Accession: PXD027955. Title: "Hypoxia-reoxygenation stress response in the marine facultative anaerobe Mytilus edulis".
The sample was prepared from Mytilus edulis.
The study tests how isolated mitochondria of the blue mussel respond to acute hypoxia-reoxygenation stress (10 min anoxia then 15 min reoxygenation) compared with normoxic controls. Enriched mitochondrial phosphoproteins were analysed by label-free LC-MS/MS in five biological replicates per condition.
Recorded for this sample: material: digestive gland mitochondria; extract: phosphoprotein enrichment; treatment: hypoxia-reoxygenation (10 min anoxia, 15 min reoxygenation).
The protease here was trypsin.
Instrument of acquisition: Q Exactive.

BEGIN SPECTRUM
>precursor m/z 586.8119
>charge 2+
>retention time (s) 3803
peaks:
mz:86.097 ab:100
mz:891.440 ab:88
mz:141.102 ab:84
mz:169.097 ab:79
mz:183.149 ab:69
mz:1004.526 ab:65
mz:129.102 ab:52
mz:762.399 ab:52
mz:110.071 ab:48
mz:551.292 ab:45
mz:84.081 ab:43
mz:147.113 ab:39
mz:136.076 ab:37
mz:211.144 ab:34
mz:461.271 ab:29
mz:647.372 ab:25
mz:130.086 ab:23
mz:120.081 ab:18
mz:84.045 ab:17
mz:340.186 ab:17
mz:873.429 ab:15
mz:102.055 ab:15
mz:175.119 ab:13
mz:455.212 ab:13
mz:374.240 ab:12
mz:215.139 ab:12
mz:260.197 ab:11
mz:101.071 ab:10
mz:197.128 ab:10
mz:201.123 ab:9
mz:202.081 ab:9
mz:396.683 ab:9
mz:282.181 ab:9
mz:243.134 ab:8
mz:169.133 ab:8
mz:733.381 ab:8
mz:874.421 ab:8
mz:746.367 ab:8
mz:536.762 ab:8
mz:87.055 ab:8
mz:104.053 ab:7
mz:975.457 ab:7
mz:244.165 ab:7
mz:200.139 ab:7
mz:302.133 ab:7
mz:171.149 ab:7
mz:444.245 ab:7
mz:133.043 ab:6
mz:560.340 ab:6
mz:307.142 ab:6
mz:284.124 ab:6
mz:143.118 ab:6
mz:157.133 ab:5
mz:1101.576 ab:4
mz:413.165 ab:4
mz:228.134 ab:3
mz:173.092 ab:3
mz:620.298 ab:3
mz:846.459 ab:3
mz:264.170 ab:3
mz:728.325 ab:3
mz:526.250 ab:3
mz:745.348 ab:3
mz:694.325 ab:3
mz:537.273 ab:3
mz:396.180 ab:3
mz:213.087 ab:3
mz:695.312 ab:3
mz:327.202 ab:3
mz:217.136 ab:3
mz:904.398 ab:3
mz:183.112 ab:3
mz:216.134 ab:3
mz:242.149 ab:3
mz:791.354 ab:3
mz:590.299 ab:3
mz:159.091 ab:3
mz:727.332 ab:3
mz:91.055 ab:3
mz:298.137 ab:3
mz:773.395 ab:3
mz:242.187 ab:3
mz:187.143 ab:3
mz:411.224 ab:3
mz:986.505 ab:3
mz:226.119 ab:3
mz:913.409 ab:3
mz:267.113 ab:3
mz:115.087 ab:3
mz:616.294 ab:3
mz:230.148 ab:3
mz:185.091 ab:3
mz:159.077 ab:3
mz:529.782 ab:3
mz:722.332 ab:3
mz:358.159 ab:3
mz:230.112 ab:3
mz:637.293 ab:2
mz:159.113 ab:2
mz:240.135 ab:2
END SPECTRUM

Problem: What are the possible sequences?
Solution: APLEDSVSNLK - high

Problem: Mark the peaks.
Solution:
84.045 immonium E-H2O
84.081 immonium K-NH3
86.097 immonium L/I
87.055 immonium N
102.055 immonium E
129.102 y1-H2O
130.086 y1-NH3
141.102 a2
147.113 y1
169.097 b2
183.149 int PL-CO
200.139 int NL-CO
202.081 int SN
211.144 int PL
215.139 int LE-CO
228.134 int NL
242.187 y2-H2O
243.134 int LE
260.197 y2
264.170 b3-H2O
282.181 b3
284.124 int DSV-H2O
302.133 int DSV
340.186 int PLE
358.159 int LED
374.240 y3
411.224 b4
444.245 y4-NH3
455.212 int PLED
461.271 y4
526.250 b5
551.292 y10^2
560.340 y5
647.372 y6
762.399 y7
873.429 y8-H2O
874.421 y8-NH3
891.440 y8
1004.526 y9
1101.576 y10